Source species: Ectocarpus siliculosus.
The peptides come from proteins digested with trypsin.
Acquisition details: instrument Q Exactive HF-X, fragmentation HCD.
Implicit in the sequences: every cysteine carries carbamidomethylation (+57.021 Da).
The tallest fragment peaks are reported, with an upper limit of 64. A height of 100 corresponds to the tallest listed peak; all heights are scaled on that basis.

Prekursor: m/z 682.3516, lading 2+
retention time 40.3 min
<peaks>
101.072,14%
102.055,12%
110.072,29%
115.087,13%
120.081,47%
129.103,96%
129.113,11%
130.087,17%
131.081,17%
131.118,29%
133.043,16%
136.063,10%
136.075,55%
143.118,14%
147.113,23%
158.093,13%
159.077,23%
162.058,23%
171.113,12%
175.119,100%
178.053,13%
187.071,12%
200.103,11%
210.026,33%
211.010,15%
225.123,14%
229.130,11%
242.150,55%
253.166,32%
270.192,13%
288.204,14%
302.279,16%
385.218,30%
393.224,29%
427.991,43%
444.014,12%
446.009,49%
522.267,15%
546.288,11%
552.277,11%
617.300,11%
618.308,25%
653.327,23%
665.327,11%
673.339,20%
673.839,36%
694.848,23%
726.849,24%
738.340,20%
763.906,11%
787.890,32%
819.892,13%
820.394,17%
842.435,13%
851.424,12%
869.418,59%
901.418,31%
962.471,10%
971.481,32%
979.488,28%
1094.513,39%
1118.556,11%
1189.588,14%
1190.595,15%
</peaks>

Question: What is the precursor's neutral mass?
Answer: M = (m/z − 1.00728) × 2 = 1362.689 Da.

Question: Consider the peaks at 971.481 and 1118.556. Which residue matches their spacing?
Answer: A residue mass of 147.068, that of phenylalanine (F), matches the observed gap of 147.075.

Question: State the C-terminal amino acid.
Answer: Arginine, symbol R.

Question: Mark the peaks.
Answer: 175.12 [y1]; 393.22 [y3]; 522.27 [y4]; 738.34 [y6]; 851.42 [y7]; 979.49 [y8]; 1094.51 [y9]; 270.19 [b2]; 385.22 [b3]; 842.44 [b7]; 971.48 [b8]; 1118.56 [b9]; 1189.59 [b10]; 158.09 [y1-NH3]; 229.13 [y2-NH3]; 962.47 [y8-NH3]; 617.30 [y10-NH3++]; 253.17 [b2-NH3]; 673.34 [parent-H2O++]; 673.84 [parent-NH3++]; 101.07 [immonium Q]; 102.06 [immonium E]; 120.08 [immonium F]; 129.11 [immonium R]; 1190.60 [b10 iso1]

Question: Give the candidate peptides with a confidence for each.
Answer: IRDQLSEEFAR (0.99)